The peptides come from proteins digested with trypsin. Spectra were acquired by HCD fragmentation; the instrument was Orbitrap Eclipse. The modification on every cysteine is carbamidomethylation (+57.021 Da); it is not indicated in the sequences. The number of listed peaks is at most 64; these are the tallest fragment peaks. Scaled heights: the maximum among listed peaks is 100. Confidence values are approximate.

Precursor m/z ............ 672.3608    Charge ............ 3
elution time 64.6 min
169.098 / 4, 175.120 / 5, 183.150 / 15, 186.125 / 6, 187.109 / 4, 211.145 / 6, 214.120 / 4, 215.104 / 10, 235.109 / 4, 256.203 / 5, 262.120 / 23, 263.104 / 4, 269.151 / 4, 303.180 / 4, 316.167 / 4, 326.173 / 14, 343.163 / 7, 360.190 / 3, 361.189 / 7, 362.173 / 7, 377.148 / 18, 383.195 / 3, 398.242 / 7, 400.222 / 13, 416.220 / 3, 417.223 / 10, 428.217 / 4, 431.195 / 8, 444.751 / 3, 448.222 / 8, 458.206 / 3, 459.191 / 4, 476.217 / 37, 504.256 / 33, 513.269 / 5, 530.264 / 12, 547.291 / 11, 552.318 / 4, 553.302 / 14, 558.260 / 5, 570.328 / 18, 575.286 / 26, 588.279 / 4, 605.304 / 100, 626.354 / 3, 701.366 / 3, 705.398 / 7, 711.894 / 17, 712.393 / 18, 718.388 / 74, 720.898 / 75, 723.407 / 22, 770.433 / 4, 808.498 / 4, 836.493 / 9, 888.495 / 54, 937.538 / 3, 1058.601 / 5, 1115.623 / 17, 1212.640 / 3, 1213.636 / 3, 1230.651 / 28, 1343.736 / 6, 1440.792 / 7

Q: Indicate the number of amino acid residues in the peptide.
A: It has 17 residues.

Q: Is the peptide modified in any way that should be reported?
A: Yes. Present: acetylation on K10 and acetylation on K11.

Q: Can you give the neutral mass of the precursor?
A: Take the m/z, subtract 1.00728, multiply what remains by 3, and you get 2014.061 Da.

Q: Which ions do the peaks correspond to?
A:
- y1, 175.120
- y2, 303.180
- y3, 417.223
- y4, 504.256
- y5, 605.304
- y6, 718.388
- y7, 888.495
- y7++, 444.751
- y8, 1058.601
- y9, 1115.623
- y10, 1230.651
- y11, 1343.736
- y12, 1440.792
- y12++, 720.898
- y13++, 770.433
- b2, 215.104
- b3, 362.173
- b4, 476.217
- b5, 575.286
- y5-NH3, 588.279
- y6-NH3, 701.366
- y10-H2O, 1212.640
- y12-H2O++, 711.894
- b4-H2O, 458.206
- b4-NH3, 459.191
- b5-NH3, 558.260
- a2, 187.109
- a4, 448.222
- a5, 547.291
- int(PL-CO), 183.150
- int(NV-CO), 186.125
- int(PL), 211.145
- int(NV), 214.120
- int(DF-CO), 235.109
- int(FN), 262.120
- int(DF), 263.104
- int(PLD), 326.173
- int(DGK(+42.01)), 343.163
- int(FNV), 361.189
- int(DFN), 377.148
- int(PLDG), 383.195
- int(GK(+42.01)K(+42.01)), 398.242
- int(DGK(+42.01)K(+42.01)), 513.269
- int(PLDGK(+42.01)), 553.302
- int(PLDGK(+42.01)K(+42.01)), 723.407
- y12-H2O++ 13C, 712.393
- y10-H2O 13C, 1213.636

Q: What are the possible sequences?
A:
  VDFNVPLDGK(+42.01)K(+42.01)ITSNQR [highly likely]

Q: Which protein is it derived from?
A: Phosphoglycerate kinase (PGK1, P00560), residues 23 to 39.

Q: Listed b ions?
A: b2, b3, b4 and b5.